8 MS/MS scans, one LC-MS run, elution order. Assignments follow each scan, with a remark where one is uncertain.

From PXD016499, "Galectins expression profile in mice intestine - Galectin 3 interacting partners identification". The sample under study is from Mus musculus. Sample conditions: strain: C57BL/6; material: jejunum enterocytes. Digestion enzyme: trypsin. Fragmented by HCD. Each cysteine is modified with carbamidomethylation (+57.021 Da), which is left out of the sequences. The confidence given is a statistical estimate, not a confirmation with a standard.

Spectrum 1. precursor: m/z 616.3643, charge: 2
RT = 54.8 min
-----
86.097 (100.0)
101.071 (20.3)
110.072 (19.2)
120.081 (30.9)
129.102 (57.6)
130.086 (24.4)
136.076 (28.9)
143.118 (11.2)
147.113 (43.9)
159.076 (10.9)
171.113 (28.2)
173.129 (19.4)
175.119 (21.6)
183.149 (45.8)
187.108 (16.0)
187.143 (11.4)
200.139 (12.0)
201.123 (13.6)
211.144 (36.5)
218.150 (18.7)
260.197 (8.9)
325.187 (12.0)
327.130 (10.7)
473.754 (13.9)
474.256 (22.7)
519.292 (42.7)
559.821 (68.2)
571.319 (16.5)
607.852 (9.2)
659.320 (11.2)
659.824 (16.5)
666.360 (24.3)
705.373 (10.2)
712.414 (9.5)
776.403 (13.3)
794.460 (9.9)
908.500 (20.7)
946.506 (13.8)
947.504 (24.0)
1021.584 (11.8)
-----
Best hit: LPLNKFPGFAK
Probability: 99%
Molecular formula: C61H94N14O13; Measured neutral mass: 1230.714 Da; Order not shown by the fragments: P7-F9
Labelled peaks: 86.097 (L/I immonium), 120.081 (F immonium), 129.102 (y1-H2O), 130.086 (y1-NH3), 147.113 (y1), 183.149 (a2), 200.139 (y2-H2O), 201.123 (y2-NH3), 211.144 (b2), 218.150 (y2), 325.187 (int PLN), 519.292 (y5), 559.821 (y10++), 607.852 (parent-NH3++), 666.360 (y6), 794.460 (y7), 908.500 (y8), 1021.584 (y9)

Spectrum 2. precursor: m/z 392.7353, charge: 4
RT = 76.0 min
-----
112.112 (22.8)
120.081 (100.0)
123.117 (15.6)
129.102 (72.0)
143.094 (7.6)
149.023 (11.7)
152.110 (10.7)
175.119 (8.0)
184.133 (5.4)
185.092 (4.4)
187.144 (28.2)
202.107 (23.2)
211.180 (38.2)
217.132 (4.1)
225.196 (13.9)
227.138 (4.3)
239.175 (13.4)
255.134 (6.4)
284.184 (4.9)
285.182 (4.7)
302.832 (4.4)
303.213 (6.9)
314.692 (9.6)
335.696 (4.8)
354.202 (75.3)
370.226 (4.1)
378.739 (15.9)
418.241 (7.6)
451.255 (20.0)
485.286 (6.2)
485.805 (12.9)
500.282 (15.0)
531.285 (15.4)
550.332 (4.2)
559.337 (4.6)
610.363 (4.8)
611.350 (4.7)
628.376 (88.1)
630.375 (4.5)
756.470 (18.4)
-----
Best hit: [Delta:H(2)C(2)]-VLDPFTIKPLDRK
Probability: 85%
Lower-ranked matches: none of these, 15%
Measured neutral mass: 1566.912 Da; Order not shown by the fragments: V1-L2, T6-I7, P9-L10, R12-K13
Labelled peaks: 120.081 (F immonium), 129.102 (y1-H2O), 152.110 (y2++), 211.180 (a2), 239.175 (b2), 303.213 (y2), 314.692 (y5++), 354.202 (b3), 370.226 (y6-NH3++), 378.739 (y6++), 418.241 (y3), 451.255 (b4), 485.805 (y8++), 550.332 (y9-H2O++), 559.337 (y9++), 610.363 (y5-H2O), 611.350 (y5-NH3), 628.376 (y5), 756.470 (y6)

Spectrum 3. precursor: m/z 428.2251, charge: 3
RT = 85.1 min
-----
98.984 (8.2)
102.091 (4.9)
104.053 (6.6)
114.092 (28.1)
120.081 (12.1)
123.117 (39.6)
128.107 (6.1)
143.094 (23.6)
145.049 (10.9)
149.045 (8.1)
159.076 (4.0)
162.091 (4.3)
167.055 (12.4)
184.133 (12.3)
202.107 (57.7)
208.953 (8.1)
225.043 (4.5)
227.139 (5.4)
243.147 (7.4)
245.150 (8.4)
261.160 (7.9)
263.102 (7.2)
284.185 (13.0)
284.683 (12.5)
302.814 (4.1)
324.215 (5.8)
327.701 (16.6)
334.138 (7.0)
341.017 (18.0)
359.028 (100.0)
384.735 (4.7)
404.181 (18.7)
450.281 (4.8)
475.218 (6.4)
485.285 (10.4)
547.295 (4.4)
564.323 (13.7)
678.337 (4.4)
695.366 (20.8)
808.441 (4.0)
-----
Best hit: [Acetyl]-VFDAIMNFRK
Probability: 90%
Molecular formula: C59H91N15O15S; Measured neutral mass: 1281.653 Da; Order not shown by the fragments: V1-D3, F8-K10
Labelled peaks: 104.053 (M immonium), 114.092 (a1), 120.081 (F immonium), 261.160 (a2), 334.138 (int FDA), 404.181 (b3), 450.281 (y3), 475.218 (b4), 547.295 (y4-NH3), 564.323 (y4), 678.337 (y5-NH3), 695.366 (y5), 808.441 (y6)

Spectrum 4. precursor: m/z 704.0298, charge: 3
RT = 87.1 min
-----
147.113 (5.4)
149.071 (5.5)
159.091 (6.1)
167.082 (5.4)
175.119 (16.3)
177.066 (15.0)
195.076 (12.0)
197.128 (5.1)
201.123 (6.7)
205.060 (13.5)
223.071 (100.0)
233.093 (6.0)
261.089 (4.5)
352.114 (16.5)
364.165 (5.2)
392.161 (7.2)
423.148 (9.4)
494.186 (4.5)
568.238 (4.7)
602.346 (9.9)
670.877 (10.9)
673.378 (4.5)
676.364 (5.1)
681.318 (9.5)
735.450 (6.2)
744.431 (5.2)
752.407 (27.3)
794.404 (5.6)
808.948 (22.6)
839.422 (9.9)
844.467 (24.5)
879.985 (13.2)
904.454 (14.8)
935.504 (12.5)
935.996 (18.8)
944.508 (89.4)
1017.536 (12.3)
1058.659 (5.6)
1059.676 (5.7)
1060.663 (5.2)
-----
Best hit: EAEAAIYHLQLFEELRR, carrying a sodium ion in place of a proton (+21.982 Da) at an undetermined site
Probability: 90%
Measured neutral mass: 2109.068 Da
Labelled peaks: 175.119 (y1), 195.076 (a2), 205.060 (b2-H2O), 223.071 (b2), 352.114 (b3), 423.148 (b4), 494.186 (b5), 602.346 (y9++), 670.877 (y10++), 752.407 (y11++), 808.948 (y12++), 844.467 (y13++), 879.985 (y14++), 935.504 (y15-H2O++), 935.996 (y15-NH3++), 944.508 (y15++)

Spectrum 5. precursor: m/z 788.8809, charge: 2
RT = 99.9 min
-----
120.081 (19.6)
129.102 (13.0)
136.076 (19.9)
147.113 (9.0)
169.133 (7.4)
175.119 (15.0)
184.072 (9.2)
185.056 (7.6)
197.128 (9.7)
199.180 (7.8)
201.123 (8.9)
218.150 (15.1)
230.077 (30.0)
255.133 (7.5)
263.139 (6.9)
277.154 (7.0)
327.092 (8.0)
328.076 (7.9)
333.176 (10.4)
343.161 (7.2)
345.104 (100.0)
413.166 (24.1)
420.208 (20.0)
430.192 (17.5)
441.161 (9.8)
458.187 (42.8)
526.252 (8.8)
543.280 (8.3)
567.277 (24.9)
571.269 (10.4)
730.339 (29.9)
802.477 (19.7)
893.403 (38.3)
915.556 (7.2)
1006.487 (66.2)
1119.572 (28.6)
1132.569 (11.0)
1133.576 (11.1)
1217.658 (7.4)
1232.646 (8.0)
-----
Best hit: NN[Deamidated]DLILYYFSDAK
Probability: 75%
Lower-ranked matches: N[Deamidated]NDLILYYFSDAK, 20%
Localization is not certain.
Measured neutral mass: 1575.747 Da
Labelled peaks, taking the likeliest candidate: 120.081 (F immonium), 129.102 (y1-H2O), 136.076 (Y immonium), 147.113 (y1), 201.123 (y2-NH3), 218.150 (y2), 230.077 (b2), 277.154 (int LY), 327.092 (b3-H2O), 328.076 (b3-NH3), 333.176 (y3), 345.104 (b3), 420.208 (y4), 430.192 (a4), 441.161 (b4-NH3), 458.187 (b4), 543.280 (a5), 567.277 (y5), 571.269 (b5), 730.339 (y6), 893.403 (y7), 1006.487 (y8), 1119.572 (y9), 1232.646 (y10)

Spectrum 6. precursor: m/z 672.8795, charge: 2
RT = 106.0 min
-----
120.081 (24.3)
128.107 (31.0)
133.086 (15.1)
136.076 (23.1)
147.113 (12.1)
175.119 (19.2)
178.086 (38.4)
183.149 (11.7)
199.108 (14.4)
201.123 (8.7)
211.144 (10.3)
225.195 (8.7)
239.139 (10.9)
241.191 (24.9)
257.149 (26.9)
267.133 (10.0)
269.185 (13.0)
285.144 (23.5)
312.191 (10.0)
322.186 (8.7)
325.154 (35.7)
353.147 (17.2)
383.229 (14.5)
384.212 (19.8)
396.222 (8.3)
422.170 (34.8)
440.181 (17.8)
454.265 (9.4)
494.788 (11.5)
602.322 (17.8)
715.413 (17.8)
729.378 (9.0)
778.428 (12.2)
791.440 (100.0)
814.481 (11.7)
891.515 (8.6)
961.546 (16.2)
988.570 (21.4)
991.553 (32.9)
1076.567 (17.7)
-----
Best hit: [Acetyl]-LLDFVLGQEIR
Probability: 80%
Lower-ranked matches: none of these, 20%
Measured neutral mass: 1343.744 Da
Labelled peaks: 120.081 (F immonium), 128.107 (a1), 175.119 (y1), 241.191 (a2), 269.185 (b2), 384.212 (b3), 602.322 (y5), 715.413 (y6), 814.481 (y7), 961.546 (y8), 1076.567 (y9)

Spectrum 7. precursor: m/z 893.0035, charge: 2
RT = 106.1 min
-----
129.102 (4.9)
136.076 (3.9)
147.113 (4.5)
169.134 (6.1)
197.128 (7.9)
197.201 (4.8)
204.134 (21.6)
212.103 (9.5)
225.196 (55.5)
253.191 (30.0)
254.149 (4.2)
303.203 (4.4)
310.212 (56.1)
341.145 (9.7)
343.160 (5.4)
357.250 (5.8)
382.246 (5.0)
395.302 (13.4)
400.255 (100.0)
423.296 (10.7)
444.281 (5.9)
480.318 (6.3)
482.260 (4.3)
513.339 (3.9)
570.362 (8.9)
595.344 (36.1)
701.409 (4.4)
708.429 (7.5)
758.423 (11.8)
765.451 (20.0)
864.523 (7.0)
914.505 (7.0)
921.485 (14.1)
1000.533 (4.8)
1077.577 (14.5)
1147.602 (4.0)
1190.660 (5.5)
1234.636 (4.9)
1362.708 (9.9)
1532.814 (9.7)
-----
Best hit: [Delta:H(2)C(2)]-ILGLGDLGVYGMGIPVGK
Probability: 90%
Measured neutral mass: 1783.992 Da; Order not shown by the fragments: I1-L2, G11-M12
Labelled peaks: 129.102 (y1-H2O), 136.076 (Y immonium), 147.113 (y1), 169.134 (int PV-CO), 197.128 (int PV), 204.134 (y2), 225.196 (a2), 253.191 (b2), 254.149 (int PVG), 303.203 (y3), 310.212 (b3), 343.160 (int GLGD), 382.246 (y4-H2O), 395.302 (a4), 400.255 (y4), 423.296 (b4), 480.318 (b5), 513.339 (y5), 570.362 (y6), 595.344 (b6), 708.429 (b7), 758.423 (y8), 765.451 (b8), 864.523 (b9), 921.485 (y9), 1077.577 (y11), 1190.660 (y12), 1362.708 (y14), 1532.814 (y16)

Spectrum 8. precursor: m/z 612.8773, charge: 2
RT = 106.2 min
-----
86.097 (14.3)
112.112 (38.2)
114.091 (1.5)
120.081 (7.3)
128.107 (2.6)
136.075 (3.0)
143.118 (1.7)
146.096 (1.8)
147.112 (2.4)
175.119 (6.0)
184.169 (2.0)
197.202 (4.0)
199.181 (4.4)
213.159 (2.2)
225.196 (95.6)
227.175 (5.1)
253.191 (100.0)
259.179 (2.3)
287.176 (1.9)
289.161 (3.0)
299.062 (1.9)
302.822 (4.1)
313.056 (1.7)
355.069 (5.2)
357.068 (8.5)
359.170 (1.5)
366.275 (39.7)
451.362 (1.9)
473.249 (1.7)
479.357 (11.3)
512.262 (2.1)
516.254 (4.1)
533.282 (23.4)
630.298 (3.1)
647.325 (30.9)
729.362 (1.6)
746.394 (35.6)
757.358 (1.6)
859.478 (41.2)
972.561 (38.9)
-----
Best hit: [Delta:H(2)C(2)]-LLILVNPFGGR
Probability: 85%
Lower-ranked matches: none of these, 15%
Measured neutral mass: 1223.740 Da; Order not shown by the fragments: L1-L2, P7-F8
Labelled peaks: 86.097 (L/I immonium), 112.112 (a1), 120.081 (F immonium), 175.119 (y1), 199.181 (int LI-CO), 213.159 (int LV), 225.196 (a2), 227.175 (int LI), 253.191 (b2), 289.161 (y3), 359.170 (int NPF), 366.275 (b3), 451.362 (a4), 479.357 (b4), 516.254 (y5-NH3), 533.282 (y5), 630.298 (y6-NH3), 647.325 (y6), 729.362 (y7-NH3), 746.394 (y7), 859.478 (y8), 972.561 (y9)